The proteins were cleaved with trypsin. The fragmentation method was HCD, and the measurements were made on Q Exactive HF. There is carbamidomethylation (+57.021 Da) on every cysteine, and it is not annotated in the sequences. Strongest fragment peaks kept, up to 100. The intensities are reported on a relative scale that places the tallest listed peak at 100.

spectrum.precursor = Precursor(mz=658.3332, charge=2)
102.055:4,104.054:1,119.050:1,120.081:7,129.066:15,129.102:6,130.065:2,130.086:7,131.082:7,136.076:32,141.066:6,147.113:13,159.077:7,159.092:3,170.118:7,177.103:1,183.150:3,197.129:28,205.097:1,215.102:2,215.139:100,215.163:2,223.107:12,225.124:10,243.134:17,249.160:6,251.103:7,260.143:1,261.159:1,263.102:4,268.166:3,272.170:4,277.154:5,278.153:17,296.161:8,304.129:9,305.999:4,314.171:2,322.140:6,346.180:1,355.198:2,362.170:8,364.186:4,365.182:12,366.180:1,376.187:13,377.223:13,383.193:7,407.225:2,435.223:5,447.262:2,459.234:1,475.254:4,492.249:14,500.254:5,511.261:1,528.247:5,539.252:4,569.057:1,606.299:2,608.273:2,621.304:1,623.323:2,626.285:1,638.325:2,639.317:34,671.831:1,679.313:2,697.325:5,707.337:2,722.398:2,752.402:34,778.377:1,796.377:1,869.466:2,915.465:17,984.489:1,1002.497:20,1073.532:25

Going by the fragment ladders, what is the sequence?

Precursor m/z 658.3332, charge 2+, neutral mass 1314.652 Da.

y series (read from the C-terminus; start 19.018, water plus a proton):
y1 147.113: +128.095 = K
y2 278.153: +131.040 = M
y3 377.223: +99.070 = V
y4 492.249: +115.026 = D
y5 639.317: +147.068 = F
y6 752.402: +113.085 = L/I
y7 915.465: +163.063 = Y
y8 1002.497: +87.032 = S
y9 1073.532: +71.035 = A
From the last y ion to the intact peptide (MH+): 242.13 = maybe E + L/I, or K + N; order not shown

b ladder from the N-terminus, baseline proton = 1.007:
b2 243.134: +242.127 = maybe E + L/I, or K + N; order not shown
b3 314.171: +71.037 = A

From these steps alone: (242.127 Da)ASYLFDVMK. L is written for L/I.

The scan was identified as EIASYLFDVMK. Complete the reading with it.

242.127 = EI (calculated 242.127)
Peptide mass: 1314.653 Da (calculated).

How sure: 0.99
What each peak is: y1 = 147.113; y2 = 278.153; y3 = 377.223; y4 = 492.249; y5 = 639.317; y6 = 752.402; y7 = 915.465; y8 = 1002.497; y9 = 1073.532; b2 = 243.134; b3 = 314.171; y1-H2O = 129.102; y1-NH3 = 130.086; y2-H2O = 260.143; y5-H2O = 621.304; y8-H2O = 984.489; b2-H2O = 225.124; b3-H2O = 296.161; b4-H2O = 383.193; a1 = 102.055; a2 = 215.139; int. AS-CO = 131.082; int. AS-H2O = 141.066; int. AS = 159.077; int. DV = 215.102; int. SY-CO = 223.107; int. YL-CO = 249.160; int. SY = 251.103; int. LF = 261.159; int. FD = 263.102; int. YL = 277.154; int. ASY-H2O = 304.129; int. ASY = 322.140; int. FDV = 362.170; int. SYL = 364.186; int. LFD = 376.187; int. IASY = 435.223; int. LFDV = 475.254; int. YLFD = 539.252; imm(M) = 104.054; imm(F) = 120.081; imm(Y) = 136.076